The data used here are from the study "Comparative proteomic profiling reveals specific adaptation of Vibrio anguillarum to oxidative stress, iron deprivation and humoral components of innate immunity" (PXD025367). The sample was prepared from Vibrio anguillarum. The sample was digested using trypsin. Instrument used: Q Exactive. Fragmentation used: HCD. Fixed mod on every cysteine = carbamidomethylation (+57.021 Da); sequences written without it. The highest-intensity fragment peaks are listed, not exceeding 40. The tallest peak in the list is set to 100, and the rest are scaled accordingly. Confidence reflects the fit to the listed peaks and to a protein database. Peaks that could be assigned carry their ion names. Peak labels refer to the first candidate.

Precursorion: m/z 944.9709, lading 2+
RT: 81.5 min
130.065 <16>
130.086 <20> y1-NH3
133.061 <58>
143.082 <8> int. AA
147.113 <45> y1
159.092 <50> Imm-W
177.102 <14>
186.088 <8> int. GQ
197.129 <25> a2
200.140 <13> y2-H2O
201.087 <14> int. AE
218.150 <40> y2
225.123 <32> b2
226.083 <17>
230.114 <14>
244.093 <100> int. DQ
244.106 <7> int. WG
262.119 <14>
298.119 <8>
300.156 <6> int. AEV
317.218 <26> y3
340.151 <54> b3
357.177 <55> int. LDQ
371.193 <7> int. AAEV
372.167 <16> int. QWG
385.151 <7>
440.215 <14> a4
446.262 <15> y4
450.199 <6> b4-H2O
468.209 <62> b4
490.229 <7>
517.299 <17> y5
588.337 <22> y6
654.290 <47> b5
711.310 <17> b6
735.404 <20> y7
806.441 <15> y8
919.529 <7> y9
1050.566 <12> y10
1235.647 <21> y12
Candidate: [Gln->pyro-Glu]-QLDQWGQMLAFAAEVAK [0.99]
Mods: cyclisation to pyroglutamate on the N-terminus | Chemical formula: C86H129N21O25S | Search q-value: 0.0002 | Source protein: ATP synthase subunit delta (atpH, A0A191W7K5) | Residues: 24-40 | Taxon: Vibrio anguillarum | Stretches of unproven order: Q1-L2